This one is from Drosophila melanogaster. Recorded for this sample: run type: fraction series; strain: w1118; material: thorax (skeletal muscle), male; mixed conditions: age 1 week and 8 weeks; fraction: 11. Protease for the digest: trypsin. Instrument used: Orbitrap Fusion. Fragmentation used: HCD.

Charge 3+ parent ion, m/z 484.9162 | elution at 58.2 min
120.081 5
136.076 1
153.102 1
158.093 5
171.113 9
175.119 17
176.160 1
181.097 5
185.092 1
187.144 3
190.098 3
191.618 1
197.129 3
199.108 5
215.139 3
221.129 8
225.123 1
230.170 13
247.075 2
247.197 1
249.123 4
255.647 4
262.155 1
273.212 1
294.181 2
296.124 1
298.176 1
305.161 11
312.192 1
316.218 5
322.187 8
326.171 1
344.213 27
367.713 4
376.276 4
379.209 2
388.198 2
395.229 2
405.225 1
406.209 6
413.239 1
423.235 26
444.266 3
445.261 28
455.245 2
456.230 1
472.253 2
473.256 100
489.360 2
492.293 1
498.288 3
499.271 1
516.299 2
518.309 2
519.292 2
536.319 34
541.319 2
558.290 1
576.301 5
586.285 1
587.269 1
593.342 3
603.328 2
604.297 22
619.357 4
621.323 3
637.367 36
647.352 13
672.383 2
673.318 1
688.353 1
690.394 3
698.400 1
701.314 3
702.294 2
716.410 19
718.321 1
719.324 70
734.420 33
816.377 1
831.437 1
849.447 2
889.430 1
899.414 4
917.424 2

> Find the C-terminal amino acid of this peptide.
It is arginine (R).

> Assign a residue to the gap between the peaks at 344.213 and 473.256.
Subtraction gives 129.043, which matches the residue mass of glutamate (E) (129.043).

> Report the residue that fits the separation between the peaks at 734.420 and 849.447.
Subtraction gives 115.027, which matches the residue mass of aspartate (D) (115.027).

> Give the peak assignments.
175.119 = y1+; 322.187 = y2+; 423.235 = y3+; 536.319 = y4+; 637.367 = y5+; 734.420 = y6+; 367.713 = y6++; 849.447 = y7+; 344.213 = b1+; 473.256 = b2+; 604.297 = b3+; 719.324 = b4+; 816.377 = b5+; 917.424 = b6+; 158.093 = y1-NH3+; 305.161 = y2-NH3+; 405.225 = y3-H2O+; 406.209 = y3-NH3+; 518.309 = y4-H2O+; 519.292 = y4-NH3+; 619.357 = y5-H2O+; 716.410 = y6-H2O+; 831.437 = y7-H2O+; 455.245 = b2-H2O+; 456.230 = b2-NH3+; 586.285 = b3-H2O+; 587.269 = b3-NH3+; 701.314 = b4-H2O+; 702.294 = b4-NH3+; 899.414 = b6-H2O+; 316.218 = a1+; 445.261 = a2+; 576.301 = a3+; 889.430 = a6+; 171.113 = internal PT-CO; 181.097 = internal PT-H2O; 187.144 = internal TL-CO; 197.129 = internal TL-H2O; 199.108 = internal PT; 215.139 = internal TL; 221.129 = internal TF-CO; 247.075 = internal MD; 249.123 = internal TF; 294.181 = internal PTL-H2O; 312.192 = internal PTL; 413.239 = internal PTLT; 120.081 = imm F; 230.170 = intact tag

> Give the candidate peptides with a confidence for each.
[TMT6plex]-NEMDPTLTFR
Probability: 99%

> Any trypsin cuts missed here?
It has none.

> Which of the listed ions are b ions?
b1, b2, b3, b4, b5 and b6.

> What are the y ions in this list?
y1, y2, y3, y4, y5, y6 and y7.